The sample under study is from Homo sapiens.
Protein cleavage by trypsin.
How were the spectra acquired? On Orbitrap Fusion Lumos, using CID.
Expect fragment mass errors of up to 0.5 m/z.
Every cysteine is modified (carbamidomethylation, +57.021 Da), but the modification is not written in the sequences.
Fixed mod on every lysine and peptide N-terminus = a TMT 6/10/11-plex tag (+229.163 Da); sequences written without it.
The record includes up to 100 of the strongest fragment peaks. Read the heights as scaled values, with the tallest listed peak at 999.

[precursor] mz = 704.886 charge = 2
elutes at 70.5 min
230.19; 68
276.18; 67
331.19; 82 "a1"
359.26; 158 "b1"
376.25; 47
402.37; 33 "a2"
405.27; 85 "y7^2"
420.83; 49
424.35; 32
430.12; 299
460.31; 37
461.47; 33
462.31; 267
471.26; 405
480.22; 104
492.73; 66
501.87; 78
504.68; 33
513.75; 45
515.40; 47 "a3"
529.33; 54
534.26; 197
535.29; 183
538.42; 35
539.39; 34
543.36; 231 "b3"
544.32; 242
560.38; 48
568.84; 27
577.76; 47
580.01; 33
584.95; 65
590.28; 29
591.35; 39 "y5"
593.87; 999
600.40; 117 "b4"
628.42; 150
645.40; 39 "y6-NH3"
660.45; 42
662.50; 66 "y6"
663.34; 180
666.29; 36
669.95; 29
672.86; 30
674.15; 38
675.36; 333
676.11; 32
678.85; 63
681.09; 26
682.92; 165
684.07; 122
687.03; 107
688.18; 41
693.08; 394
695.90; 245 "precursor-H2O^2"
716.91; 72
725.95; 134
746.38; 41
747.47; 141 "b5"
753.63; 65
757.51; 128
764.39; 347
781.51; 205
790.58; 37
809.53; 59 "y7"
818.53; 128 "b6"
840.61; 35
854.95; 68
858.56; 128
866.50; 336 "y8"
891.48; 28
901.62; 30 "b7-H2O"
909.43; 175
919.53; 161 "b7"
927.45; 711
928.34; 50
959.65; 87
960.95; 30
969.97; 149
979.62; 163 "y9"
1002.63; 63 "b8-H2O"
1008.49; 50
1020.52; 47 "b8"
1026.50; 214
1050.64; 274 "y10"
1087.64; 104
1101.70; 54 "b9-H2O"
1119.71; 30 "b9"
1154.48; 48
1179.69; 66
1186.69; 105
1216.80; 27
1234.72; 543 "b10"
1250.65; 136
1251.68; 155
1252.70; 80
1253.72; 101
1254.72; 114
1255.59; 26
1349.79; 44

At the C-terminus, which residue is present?
R, arginine.

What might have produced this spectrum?
EAIGFATTVDR
Match probability: 0.99

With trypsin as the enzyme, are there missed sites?
Count: 0.